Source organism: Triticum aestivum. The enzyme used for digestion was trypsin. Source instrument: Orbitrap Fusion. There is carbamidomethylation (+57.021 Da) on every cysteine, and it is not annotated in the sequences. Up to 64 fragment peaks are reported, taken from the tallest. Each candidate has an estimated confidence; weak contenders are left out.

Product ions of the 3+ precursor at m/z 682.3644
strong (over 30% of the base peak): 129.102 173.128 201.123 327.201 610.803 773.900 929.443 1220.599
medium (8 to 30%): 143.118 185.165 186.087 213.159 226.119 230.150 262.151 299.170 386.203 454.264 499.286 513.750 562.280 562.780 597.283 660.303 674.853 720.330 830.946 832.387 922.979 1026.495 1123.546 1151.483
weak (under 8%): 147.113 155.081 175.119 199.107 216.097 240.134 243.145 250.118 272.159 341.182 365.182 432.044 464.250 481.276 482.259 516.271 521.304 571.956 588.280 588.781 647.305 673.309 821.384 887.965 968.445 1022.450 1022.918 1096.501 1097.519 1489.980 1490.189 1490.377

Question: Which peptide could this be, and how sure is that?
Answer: TVANLPTKPPPPGQAANESR (prob. 0.99)

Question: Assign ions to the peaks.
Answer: 610.803 y12^2 | 173.128 a2 | 1220.599 y12 | 773.900 y15^2 | 327.201 internal-PTK | 201.123 b2 | 929.443 y9 | 513.750 y10^2 | 1123.546 y11 | 186.087 internal-AN | 562.780 y11^2 isotope | 922.979 y18^2 | 562.280 y11^2 | 386.203 b4 | 1026.495 y10 | 499.286 b5 | 674.853 y13^2 | 832.387 y8 | 262.151 y2 | 299.170 internal-ANL | 230.150 internal-TK | 272.159 b3 | 155.081 internal-PG | 199.107 internal-PT | 481.276 b5-H2O | 647.305 y6 | 521.304 internal-PTKPP | 175.119 y1 | 482.259 b5-NH3

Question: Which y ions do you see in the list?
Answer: y1, y2, y6, y8, y9, y10, y11, y12, y13, y15 and y18.

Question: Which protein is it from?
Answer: Hyaluronan/mRNA-binding protein domain-containing protein (CFC21_008402, A0A9R1DG76), residues 50 to 69; it is shared, with other genes numbering 1.

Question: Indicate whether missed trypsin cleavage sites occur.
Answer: Missed sites: 0.